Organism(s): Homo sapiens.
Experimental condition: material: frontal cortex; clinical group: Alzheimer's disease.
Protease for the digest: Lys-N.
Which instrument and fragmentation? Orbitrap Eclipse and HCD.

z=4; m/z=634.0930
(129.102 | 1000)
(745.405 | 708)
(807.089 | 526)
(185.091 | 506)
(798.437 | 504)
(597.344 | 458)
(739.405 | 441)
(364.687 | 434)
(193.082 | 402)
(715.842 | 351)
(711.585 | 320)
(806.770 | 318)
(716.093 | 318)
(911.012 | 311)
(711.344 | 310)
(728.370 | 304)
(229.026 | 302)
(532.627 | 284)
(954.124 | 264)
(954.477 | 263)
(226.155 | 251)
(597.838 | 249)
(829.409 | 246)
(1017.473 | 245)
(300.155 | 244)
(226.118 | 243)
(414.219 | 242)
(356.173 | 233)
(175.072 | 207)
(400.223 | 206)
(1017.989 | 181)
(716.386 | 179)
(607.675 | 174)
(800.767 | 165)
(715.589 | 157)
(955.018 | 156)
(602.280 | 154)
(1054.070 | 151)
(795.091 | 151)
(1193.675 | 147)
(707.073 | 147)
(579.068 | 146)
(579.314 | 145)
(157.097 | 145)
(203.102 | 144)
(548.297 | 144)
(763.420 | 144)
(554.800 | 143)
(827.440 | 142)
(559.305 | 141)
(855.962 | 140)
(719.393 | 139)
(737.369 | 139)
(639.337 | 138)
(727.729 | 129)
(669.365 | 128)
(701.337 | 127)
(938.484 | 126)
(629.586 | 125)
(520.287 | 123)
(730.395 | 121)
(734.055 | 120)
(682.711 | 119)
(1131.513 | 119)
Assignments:
- 203.102: y2+
- 300.155: y3+
- 938.484: y9+
- 1193.675: b12+
- 597.344: b12++
- 719.393: b14++
- 798.437: b16++
- 532.627: b16+++
- 911.012: b18++
- 607.675: b18+++
- 682.711: b20+++
- 716.386: b21+++
- 745.405: b22+++
- 806.770: b24+++
- 185.091: y2-H2O+
- 629.586: precursor-H2O++++
Interpretation: KAQSGPVRSGPKPFSAPKPQTSPSP (90%)
Modified residues: none | Elemental formula: C112H181N33O34 | Calculated mass: 2532.3449 Da | Share of listed intensity explained: 29% | Protein: Adenylyl cyclase-associated protein 1 (CAP1, Q01518) | Protein's organism: Homo sapiens | Neutral mass: 2532.343 Da